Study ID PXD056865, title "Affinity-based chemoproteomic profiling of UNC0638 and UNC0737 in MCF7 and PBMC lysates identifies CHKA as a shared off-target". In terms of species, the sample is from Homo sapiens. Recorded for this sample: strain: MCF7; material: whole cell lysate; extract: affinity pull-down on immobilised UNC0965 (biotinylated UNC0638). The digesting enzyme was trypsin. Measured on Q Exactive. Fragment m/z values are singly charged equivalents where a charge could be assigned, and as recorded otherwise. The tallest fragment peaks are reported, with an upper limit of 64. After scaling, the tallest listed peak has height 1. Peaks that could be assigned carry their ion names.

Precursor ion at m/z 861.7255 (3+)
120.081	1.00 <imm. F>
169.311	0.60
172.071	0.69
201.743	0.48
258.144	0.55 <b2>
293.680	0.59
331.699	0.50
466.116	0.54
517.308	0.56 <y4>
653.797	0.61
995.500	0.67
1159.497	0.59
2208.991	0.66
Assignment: KESTSEQM[Oxidation]PSFPEM[Oxidation]VYYIQEK - tentative, 60%